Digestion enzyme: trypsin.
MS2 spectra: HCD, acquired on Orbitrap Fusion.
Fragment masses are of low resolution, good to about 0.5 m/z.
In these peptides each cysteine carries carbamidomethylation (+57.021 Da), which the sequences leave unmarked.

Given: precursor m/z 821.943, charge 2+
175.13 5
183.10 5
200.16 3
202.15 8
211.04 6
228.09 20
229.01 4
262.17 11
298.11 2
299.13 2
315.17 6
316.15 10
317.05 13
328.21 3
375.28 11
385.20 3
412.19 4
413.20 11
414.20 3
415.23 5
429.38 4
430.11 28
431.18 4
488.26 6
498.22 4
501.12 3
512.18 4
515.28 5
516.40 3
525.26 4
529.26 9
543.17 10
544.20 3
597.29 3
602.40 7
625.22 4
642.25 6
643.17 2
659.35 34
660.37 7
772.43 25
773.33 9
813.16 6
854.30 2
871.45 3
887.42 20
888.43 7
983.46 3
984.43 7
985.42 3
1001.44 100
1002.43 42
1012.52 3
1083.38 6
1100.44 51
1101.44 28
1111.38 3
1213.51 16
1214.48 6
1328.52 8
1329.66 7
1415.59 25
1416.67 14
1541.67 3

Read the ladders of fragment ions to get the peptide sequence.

The precursor, m/z 821.943 with charge state 2+, has neutral mass 1641.871 Da.

Here is the y series, read from the C-terminus and starting from water plus a proton (19.018):
y1 175.13: +156.11 = R
y2 262.17: +87.04 = S
y3 375.28: +113.11 = L/I
y4 488.26: +112.98 = L/I
y5 602.40: +114.14 = N
y6 659.35: +56.95 = G
y7 772.43: +113.08 = L/I
y8 887.42: +114.99 = D
y9 1001.44: +114.02 = N
y10 1100.44: +99.00 = V
y11 1213.51: +113.07 = L/I
y12 1328.52: +115.01 = D
y13 1415.59: +87.07 = S
Last y -> MH+ (whole peptide): 227.29 = a gap that may be A + R, or K/Q + V, or L/I + N (this step gives no order)

b fragments, read from the N-terminus, starting with one proton (1.007):
b2 228.09: +227.08 = a gap that may be A + R, or K/Q + V, or L/I + N (this step gives no order)
b3 315.17: +87.08 = S
b4 430.11: +114.94 = D
b5 543.17: +113.06 = L/I
b? 871.45: +328.28 = a gap of unknown composition

Putting the steps together: [gap 227.08]SDLVNDLGNLLSR. This is not a full sequence. Read L as L or I.

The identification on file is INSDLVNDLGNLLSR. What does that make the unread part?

IN accounts for the 227.08 gap (calc. 227.127).
Total: 1641.869 Da calculated, 1641.871 Da from the precursor.

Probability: 99%
Annotation:
175.13: y_1
262.17: y_2
375.28: y_3
488.26: y_4
602.40: y_5
659.35: y_6
772.43: y_7
887.42: y_8
1001.44: y_9
501.12: y_9 2+
1100.44: y_10
1213.51: y_11
1328.52: y_12
1415.59: y_13
228.09: b_2
315.17: b_3
430.11: b_4
543.17: b_5
871.45: b_8
983.46: y_9-H2O
1083.38: y_10-NH3
211.04: b_2-NH3
298.11: b_3-NH3
412.19: b_4-H2O
413.20: b_4-NH3
525.26: b_5-H2O
625.22: b_6-NH3
854.30: b_8-NH3
200.16: a_2
515.28: a_5
414.20: b_4-NH3 iso1
431.18: b_4 iso1
544.20: b_5 iso1
660.37: y_6 iso1
773.33: y_7 iso1
888.43: y_8 iso1
1002.43: y_9 iso1
1101.44: y_10 iso1
1214.48: y_11 iso1
1329.66: y_12 iso1
1416.67: y_13 iso1